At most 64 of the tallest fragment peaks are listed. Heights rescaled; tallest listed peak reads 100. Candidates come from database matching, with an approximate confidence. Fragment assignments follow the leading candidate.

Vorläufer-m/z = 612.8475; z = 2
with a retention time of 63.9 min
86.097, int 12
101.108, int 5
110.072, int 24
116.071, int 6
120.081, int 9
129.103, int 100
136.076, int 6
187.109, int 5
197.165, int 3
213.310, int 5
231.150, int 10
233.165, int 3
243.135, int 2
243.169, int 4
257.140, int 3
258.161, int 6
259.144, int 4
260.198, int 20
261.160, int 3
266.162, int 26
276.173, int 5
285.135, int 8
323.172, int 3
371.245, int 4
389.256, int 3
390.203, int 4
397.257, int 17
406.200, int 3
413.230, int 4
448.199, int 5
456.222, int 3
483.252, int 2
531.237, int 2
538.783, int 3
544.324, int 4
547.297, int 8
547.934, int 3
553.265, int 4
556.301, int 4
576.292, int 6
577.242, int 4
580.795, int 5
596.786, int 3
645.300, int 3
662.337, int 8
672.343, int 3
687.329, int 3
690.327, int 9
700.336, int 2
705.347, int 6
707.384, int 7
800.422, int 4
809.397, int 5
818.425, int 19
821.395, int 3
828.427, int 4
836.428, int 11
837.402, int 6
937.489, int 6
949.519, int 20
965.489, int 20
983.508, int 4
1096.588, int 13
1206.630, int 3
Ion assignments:
| m/z | ion |
|---|---|
| 86.097 | imm(L/I) |
| 101.108 | a1 |
| 110.072 | imm(H) |
| 120.081 | imm(F) |
| 136.076 | imm(Y) |
| 233.165 | int(FL-CO) |
| 243.135 | int(LE) |
| 243.169 | y2-NH3 |
| 257.140 | int(FH-CO) |
| 258.161 | b2-H2O |
| 259.144 | b2-NH3 |
| 260.198 | y2 |
| 261.160 | int(FL) |
| 266.162 | int(HK) |
| 276.173 | b2 |
| 285.135 | int(FH) |
| 371.245 | b3-H2O |
| 389.256 | b3 |
| 390.203 | int(FLE) |
| 397.257 | y3 |
| 406.200 | b6-NH3 2+ |
| 413.230 | int(FHK) |
| 448.199 | int(YFH) |
| 483.252 | b7 2+ |
| 538.783 | b8-NH3 2+ |
| 544.324 | y4 |
| 547.297 | b8 2+ |
| 553.265 | int(FLEY) |
| 576.292 | int(YFHK) |
| 577.242 | int(EYFH) |
| 707.384 | y5 |
| 818.425 | y6-H2O |
| 828.427 | b6 |
| 836.428 | y6 |
| 949.519 | y7 |
| 965.489 | b7 |
| 1096.588 | y8 |
Call: KFLEYFHKL [0.99]
Mods: none
Theoretical neutral mass: 1223.6703 Da
Bonds covered: 8 of 8
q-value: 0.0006

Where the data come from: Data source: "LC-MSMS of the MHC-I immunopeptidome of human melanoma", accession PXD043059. The material is from Homo sapiens. No protease was used to prepare these peptides. Instrument used: orbitrap.